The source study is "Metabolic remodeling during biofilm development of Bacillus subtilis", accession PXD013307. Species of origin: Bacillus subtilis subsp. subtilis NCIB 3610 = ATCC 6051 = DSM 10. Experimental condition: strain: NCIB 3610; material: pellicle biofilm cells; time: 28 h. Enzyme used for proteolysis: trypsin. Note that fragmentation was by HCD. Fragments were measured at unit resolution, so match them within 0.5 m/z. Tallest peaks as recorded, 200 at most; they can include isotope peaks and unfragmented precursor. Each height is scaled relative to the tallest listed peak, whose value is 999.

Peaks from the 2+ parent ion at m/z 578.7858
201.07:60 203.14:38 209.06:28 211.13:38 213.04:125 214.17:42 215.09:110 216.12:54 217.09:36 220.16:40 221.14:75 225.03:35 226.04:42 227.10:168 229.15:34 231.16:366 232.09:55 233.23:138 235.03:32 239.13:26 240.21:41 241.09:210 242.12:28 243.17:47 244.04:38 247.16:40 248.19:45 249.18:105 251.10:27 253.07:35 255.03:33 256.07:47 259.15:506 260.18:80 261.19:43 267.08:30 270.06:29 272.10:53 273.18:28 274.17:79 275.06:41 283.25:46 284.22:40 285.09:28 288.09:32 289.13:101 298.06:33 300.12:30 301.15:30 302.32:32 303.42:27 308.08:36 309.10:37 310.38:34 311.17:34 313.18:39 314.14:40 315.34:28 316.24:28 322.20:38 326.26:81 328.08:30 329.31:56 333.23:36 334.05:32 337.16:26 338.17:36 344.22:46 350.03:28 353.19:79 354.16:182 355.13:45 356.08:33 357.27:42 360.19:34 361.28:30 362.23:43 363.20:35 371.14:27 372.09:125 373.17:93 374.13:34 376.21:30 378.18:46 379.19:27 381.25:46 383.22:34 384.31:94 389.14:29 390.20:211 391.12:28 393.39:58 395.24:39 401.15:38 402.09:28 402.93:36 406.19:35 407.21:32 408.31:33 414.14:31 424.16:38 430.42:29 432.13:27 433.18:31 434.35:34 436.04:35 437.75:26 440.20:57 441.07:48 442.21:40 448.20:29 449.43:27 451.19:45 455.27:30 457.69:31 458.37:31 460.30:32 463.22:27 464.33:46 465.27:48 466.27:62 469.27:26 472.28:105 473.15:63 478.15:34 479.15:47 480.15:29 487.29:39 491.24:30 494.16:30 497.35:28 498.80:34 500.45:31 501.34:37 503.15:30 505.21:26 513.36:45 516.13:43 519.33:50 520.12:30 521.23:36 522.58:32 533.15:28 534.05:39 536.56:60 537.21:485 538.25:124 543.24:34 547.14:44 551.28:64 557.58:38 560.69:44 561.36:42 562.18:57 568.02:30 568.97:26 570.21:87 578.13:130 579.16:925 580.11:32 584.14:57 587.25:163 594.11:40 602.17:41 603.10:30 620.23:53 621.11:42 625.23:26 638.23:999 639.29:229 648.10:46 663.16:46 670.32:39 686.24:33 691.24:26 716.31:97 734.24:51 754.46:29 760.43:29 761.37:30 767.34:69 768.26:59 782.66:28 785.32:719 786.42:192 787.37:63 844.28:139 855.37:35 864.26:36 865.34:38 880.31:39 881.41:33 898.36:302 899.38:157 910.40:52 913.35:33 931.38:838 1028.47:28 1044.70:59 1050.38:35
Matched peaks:
289.13	y2 +NR
390.20	y3 +T
537.21	y4 +F
638.23	y5 +T
785.32	y6 +F
898.36	y7 +L
259.15	b2 +EE
372.09	b3 +L
384.31	y6-H2O++
241.09	b2-H2O
354.16	b3-H2O
602.17	b5-H2O
231.16	a2
355.13	b3-H2O isotope
391.12	y3 isotope
538.25	y4 isotope
639.29	y5 isotope
786.42	y6 isotope
899.38	y7 isotope
Candidates:
  EELFTFTNR: very strong, 99%
Mods: none
Molecular formula: C52H77N13O17
Precursor error: +0.9 ppm
Bonds covered: 6 of 8
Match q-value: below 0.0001
Protein match: HTH-type transcriptional regulator SlrR (slrR, P71049)
Protein's organism: Bacillus subtilis
Precursor neutral mass: 1155.557 Da